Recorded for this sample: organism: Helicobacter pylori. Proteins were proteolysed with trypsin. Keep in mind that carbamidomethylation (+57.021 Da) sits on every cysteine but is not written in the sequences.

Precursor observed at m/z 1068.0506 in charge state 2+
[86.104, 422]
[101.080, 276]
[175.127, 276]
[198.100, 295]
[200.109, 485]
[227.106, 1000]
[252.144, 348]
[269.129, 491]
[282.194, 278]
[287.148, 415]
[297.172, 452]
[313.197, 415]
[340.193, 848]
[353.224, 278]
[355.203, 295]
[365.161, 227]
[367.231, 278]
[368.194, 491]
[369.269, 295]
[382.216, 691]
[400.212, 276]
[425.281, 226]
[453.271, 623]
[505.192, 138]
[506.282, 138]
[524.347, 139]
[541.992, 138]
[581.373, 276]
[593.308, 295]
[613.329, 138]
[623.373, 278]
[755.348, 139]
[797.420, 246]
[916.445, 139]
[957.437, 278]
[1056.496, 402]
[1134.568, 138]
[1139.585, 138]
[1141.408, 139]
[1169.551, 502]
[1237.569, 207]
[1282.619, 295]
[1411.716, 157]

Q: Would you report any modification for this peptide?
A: Nope.

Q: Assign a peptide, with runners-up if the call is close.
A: IAQSVKPEIIVCGFSAYPR
ID confidence: very high
Could also be: nothing close

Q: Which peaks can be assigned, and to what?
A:
PEI internal: 340.193
b(4)-H2O: 382.216
PEII internal: 453.271
y(10): 1169.551
b(3): 313.197
y(9): 1056.496
KPE internal: 355.203
y(5): 593.308
y(11): 1282.619
y(8): 957.437
y(1): 175.127
b(4): 400.212
b(11)-NH3++: 581.373
y(7): 797.420
y(12): 1411.716
y(4): 506.282

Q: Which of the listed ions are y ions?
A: y1, y4, y5, y7, y8, y9, y10, y11 and y12.

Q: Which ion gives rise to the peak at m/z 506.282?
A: m/z 506.282 is due to y(4), that is, the last 4 residues (AYPR), charge 1+.